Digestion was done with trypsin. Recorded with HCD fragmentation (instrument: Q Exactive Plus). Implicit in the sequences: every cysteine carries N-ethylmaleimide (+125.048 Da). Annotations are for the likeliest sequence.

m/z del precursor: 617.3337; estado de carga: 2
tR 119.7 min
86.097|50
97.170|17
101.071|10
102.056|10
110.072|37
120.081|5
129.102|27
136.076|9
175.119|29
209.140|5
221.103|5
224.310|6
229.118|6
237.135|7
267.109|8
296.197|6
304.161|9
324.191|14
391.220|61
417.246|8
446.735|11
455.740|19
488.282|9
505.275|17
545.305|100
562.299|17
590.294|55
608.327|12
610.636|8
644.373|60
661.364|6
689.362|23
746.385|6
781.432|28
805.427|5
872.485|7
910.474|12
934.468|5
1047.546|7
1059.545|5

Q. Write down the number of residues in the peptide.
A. Its length is 11 residues.

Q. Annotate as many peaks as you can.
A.
imm(L/I): 86.097
imm(Q): 101.071
imm(E): 102.056
imm(H): 110.072
y1: 175.119
HV-CO internal: 209.140
VE internal: 229.118
HV internal: 237.135
EH internal: 267.109
a3: 296.197
y2: 304.161
b3: 324.191
y7(2+): 391.220
y3: 417.246
y8-H2O(2+): 446.735
y8(2+): 455.740
y4: 488.282
y9(2+): 505.275
y5: 545.305
a5: 562.299
b5: 590.294
precursor-H2O(2+): 608.327
y6: 644.373
a6: 661.364
b6: 689.362
b7: 746.385
y7: 781.432
y8: 910.474
b10: 1059.545

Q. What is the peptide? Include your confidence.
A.
1. (pyro)-QLVEHVGALER (almost certain, 99%)

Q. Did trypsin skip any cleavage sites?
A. The peptide contains none.